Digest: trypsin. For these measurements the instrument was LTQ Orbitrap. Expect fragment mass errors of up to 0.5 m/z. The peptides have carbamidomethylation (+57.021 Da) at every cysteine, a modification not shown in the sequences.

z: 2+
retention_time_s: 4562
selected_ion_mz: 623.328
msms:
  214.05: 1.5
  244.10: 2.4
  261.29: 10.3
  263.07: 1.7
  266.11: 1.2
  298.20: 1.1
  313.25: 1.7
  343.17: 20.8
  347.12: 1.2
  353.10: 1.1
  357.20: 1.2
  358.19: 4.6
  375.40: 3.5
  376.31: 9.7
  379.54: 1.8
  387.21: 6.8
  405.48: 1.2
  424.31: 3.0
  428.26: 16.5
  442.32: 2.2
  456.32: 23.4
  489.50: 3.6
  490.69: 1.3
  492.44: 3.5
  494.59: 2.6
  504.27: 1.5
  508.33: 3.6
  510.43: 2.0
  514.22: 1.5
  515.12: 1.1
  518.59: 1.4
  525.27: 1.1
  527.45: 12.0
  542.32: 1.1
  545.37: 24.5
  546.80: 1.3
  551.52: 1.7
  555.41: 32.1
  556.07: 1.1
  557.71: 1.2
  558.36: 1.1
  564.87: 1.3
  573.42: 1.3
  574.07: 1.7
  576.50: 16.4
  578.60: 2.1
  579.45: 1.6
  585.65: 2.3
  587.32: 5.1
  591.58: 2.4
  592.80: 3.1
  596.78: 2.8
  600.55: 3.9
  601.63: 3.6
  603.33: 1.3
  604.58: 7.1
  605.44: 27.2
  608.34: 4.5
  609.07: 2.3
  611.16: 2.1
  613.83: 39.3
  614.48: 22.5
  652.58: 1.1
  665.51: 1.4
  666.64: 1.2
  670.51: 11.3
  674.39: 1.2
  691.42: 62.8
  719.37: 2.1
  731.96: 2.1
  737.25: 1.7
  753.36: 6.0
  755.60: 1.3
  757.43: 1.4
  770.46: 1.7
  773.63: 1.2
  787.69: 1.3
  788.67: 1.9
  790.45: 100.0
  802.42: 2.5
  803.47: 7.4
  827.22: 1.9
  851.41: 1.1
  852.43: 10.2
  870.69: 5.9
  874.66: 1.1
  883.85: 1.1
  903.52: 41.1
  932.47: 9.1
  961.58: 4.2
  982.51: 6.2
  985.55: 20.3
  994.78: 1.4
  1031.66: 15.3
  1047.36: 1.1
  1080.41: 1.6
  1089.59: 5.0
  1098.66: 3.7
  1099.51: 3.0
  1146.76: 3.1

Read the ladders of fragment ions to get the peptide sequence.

The precursor's neutral mass is 1244.641 Da, given m/z 623.328 and charge 2+.

Take water plus a proton (19.018) as the start and read the y series from the C-terminus:
y2 261.29: +242.27 = a gap that fits E + L/I, or K/Q + N (order open)
y3 376.31: +115.02 = D
y5 576.50: +200.19 = a gap that fits A + E, or L/I + S, or T + V (order open)
y6 691.42: +114.92 = D
y7 790.45: +99.03 = V
y8 903.52: +113.07 = L/I
y9 1089.59: +186.07 = W
y10 1146.76: +57.17 = G
Beyond the last y ion, up to the whole peptide (MH+): 98.89 = V

b series, N-terminal residue first, counted from a proton (1.007):
b? 343.17: +342.16 = a gap that fits R + W (order open)
b? 456.32: +113.15 = L/I
b? 555.41: +99.09 = V
b? 670.51: +115.10 = D
b? 870.69: +200.18 = a gap that fits A + E, or L/I + S, or T + V (order open)
b? 985.55: +114.86 = D
Mass difference, last b ion to MH+ minus H2O: 242.09 = a gap that fits E + L/I, or K/Q + N (order open)

From these steps alone: VGWLVD[200.18]D[242.27]. Any L could be I.

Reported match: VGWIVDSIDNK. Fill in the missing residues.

- SI: calculated 200.116, observed 200.18
- NK: calculated 242.138, observed 242.27
Whole peptide: calculated 1244.640 Da, measured 1244.641.

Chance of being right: 0.99
Fragment annotation: 261.29: y2, 343.17: b3, 358.19: y3-18, 376.31: y3, 428.26: a4, 456.32: b4, 527.45: a5, 545.37: y9^2, 555.41: b5, 576.50: y5, 613.83: prec-18^2, 670.51: b6, 691.42: y6, 790.45: y7, 852.43: b8-18, 870.69: b8, 903.52: y8, 985.55: b9, 1089.59: y9, 1146.76: y10